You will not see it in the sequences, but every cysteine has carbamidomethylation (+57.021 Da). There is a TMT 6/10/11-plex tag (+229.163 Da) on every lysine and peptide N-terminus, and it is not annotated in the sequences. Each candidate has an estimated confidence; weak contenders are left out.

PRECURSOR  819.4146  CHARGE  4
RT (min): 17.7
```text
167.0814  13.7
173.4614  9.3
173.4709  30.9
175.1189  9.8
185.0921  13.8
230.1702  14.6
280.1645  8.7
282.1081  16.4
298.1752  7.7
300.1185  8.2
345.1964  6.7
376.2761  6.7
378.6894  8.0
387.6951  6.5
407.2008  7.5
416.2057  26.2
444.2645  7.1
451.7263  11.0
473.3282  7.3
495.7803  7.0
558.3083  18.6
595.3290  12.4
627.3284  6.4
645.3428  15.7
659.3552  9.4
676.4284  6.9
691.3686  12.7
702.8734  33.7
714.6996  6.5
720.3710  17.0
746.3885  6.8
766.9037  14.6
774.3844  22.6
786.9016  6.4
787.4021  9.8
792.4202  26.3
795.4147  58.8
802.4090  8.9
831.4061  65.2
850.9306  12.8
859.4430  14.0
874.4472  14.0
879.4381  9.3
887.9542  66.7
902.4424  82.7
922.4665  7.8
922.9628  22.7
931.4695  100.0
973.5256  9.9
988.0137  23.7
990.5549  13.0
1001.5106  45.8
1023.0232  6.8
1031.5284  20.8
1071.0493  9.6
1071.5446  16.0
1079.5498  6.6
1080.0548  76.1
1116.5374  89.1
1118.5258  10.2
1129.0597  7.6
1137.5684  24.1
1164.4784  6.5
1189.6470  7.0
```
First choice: DVNSEGAVDPSLSGQGQSQAQGQEGSKR (firm, 99%)
Modifications: only the fixed ones
Formula: C127[13C]8H222N40[15N]2O52
Share of listed intensity explained: 85%
Cleavages seen: 22 of 27
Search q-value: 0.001
Protein: Uncharacterized protein (CTHT_0050820, G0SD50)
Position in protein: 439-466
Taxon: Chaetomium thermophilum
Observed mass: 3273.629 Da
Residues the ladder does not order: A20-Q21, G22-E24, G25-K27
Matched peaks: int. PS-H2O at 167.0814 | y1 at 175.1189 | int. PS at 185.0921 | whole tag at 230.1702 | int. PSL-H2O at 280.1645 | int. DPS-H2O at 282.1081 | int. PSL at 298.1752 | int. DPS at 300.1185 | b1 at 345.1964 | b2 at 444.2645 | y7++ at 495.7803 | b3 at 558.3083 | y9++ at 595.3290 | b4-H2O at 627.3284 | b4 at 645.3428 | y10++ at 659.3552 | y4 at 676.4284 | y11++ at 702.8734 | y19+++ at 720.3710 | a5 at 746.3885 | y12++ at 766.9037 | b5 at 774.3844 | y13-NH3++ at 786.9016 | y13-NH3++ isotope at 787.4021 | y13++ at 795.4147 | b6 at 831.4061 | y14-NH3++ at 850.9306 | y14++ at 859.4430 | a7 at 874.4472 | y15-NH3++ at 879.4381 | y15++ at 887.9542 | b7 at 902.4424 | y16-H2O++ at 922.4665 | y16-NH3++ at 922.9628 | y16++ at 931.4695 | y7-NH3 at 973.5256 | y17++ at 988.0137 | y7 at 990.5549 | b8 at 1001.5106 | y18-NH3++ at 1023.0232 | y18++ at 1031.5284 | y19-H2O++ at 1071.0493 | y19-NH3++ at 1071.5446 | y19++ at 1080.0548 | b9 at 1116.5374 | y20-NH3++ at 1129.0597 | y20++ at 1137.5684 | y9 at 1189.6470

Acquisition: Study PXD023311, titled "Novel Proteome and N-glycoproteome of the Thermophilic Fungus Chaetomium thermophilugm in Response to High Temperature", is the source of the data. Taxonomy: Thermochaetoides thermophila. Sample conditions: strain: CGMCC 3.17990; material: mycelium; medium: CCM medium; time: 3 days growth; temperature: 30, 50 and 55 °C mixed in one TMT set; fraction: 2. The proteins underwent trypsin digestion. Fragmentation was carried out by HCD, with Q Exactive Plus as the instrument.